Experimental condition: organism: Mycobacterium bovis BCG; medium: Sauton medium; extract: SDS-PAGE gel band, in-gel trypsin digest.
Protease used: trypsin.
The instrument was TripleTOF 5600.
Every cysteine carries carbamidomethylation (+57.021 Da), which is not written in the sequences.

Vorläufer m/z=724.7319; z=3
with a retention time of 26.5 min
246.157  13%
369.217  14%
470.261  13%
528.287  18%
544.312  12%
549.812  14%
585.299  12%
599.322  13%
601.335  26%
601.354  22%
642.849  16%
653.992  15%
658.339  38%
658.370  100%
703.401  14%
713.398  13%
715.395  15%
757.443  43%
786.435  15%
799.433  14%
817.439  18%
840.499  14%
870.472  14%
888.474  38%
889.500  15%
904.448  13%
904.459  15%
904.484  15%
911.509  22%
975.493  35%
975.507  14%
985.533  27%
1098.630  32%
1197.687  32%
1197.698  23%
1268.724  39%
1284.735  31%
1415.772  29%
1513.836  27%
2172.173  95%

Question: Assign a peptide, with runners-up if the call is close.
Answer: TPAVTSFIAPLVAM[Oxidation]VGGGQLAR
Conf.: almost certain, 98%
Other possibilities: n/a

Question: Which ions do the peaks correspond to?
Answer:
ion	m/z
y7	658.370
p	2172.173
y8	757.443
b13	1268.724
b9	888.474
b12	1197.687
b11	1098.630
b14	1415.772
b10	985.533
y6	601.335
y10-CH4SO	911.509
b8	817.439
internal PLVAM[Oxidation]	528.287
y13²⁺	642.849
y9	904.459
p-CH4SO³⁺	703.401
y10	975.507
b8-H2O	799.433
b4	369.217
b9-H2O	870.472
y2	246.157
b5	470.261
y5	544.312

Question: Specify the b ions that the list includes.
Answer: b4, b5, b8, b9, b10, b11, b12, b13 and b14.

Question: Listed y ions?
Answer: y2, y5, y6, y7, y8, y9, y10 and y13.

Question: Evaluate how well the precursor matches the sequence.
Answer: Against the calculated m/z of 724.7330, the error is -1.6 ppm.

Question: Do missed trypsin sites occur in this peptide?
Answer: None.